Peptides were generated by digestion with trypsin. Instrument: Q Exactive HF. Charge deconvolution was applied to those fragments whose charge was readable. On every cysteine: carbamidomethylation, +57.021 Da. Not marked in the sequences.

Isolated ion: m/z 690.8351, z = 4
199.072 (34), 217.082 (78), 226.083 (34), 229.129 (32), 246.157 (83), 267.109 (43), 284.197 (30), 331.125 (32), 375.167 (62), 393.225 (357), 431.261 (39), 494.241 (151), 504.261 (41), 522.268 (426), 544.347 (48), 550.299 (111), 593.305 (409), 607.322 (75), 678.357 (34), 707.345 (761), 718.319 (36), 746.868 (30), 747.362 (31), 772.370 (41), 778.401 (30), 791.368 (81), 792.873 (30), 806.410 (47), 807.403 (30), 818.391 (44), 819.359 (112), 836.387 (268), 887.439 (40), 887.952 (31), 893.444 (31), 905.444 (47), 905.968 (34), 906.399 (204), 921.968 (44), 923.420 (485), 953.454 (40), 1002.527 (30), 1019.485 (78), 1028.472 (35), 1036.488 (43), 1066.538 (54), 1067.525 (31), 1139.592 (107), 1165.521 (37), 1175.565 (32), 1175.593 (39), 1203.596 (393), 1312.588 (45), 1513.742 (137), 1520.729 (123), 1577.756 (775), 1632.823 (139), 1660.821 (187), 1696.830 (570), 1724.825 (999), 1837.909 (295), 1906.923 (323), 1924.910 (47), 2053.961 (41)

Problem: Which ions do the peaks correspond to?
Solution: y2 246.157 | y3 393.225 | y4 522.268 | y5 593.305 | y6 707.345 | y7 836.387 | y8 923.420 | b3 284.197 | b5 550.299 | b6 607.322 | b7 678.357 | b8 806.410 | b9 953.454 | b10 1066.538 | b11 1203.596 | b14 1520.729 | b15 1577.756 | b16 1724.825 | b17 1837.909 | b19 2053.961 | y2-NH3 229.129 | y4-H2O 504.261 | y7-H2O 818.391 | y7-NH3 819.359 | y8-NH3 906.399 | y9-NH3 1019.485 | b11-CH4SO 1139.592 | b16-CH4SO 1660.821 | b18-H2O 1906.923 | b22-H2O 2+ 1175.565 | a11 1175.593 | a16 1696.830 | int SE-H2O 199.072 | int SE 217.082 | int EH 267.109 | int SEN 331.125 | int PGYG 375.167

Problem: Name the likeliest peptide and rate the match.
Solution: IAVEHGAQM[+15.9949]IHPGYGFLSENAEFAR
Probability: 99%

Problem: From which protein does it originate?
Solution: Pyruvate carboxylase (SMACR_05967, A0A8S8ZUM7), residues 92 to 116.